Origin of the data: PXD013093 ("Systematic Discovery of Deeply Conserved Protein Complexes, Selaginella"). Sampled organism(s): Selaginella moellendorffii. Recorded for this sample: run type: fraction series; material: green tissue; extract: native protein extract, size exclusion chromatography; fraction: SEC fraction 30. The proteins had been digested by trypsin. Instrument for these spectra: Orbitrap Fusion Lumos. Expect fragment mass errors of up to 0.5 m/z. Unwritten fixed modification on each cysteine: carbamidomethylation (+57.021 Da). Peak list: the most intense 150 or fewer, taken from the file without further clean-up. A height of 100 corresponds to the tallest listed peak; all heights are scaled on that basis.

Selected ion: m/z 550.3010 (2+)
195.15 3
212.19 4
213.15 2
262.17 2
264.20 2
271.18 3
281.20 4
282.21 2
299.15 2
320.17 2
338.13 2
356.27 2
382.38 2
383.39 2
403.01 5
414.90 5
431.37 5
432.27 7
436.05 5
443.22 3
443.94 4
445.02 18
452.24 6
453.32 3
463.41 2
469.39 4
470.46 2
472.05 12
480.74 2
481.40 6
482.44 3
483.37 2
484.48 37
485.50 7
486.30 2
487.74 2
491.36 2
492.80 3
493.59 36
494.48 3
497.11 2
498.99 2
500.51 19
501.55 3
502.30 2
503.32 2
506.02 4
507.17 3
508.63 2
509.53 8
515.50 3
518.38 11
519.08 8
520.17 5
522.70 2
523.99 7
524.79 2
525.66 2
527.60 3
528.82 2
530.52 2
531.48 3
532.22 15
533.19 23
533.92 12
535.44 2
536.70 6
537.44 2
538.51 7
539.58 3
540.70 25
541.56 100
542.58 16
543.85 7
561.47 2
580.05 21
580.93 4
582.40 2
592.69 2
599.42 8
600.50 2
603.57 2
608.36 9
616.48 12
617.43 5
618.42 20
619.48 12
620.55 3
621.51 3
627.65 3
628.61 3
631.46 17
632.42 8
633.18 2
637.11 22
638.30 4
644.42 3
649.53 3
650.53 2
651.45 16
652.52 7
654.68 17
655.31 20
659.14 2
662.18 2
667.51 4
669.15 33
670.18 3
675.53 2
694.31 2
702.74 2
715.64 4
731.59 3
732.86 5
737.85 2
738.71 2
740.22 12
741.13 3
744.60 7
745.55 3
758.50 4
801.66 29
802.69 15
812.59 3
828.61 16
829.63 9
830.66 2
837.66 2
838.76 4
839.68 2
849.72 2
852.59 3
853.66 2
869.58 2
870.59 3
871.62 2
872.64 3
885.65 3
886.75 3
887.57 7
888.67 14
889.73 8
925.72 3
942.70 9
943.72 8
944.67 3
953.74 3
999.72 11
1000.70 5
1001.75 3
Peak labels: 484.48 y4 | 631.46 y5 | 744.60 y6 | 801.66 y7 | 888.67 y8 | 445.02 y8(2+) | 493.59 y9(2+) | 212.19 b2 | 469.39 b5 | 616.48 b6 | 812.59 b8 | 870.59 y8-H2O | 599.42 b6-NH3 | 541.56 p-H2O(2+) | 485.50 y4 13C | 600.50 b6-NH3 13C | 617.43 b6 13C | 632.42 y5 13C | 745.55 y6 13C | 802.69 y7 13C | 889.73 y8 13C
Best candidate: NPSGLM[+15.9949]PVLR (very high)
PTMs: oxidation on M6
Elemental formula: C47H82N14O14S
Precursor error: +1.7 ppm
Share of listed intensity explained: 33%
Measured neutral mass: 1098.587 Da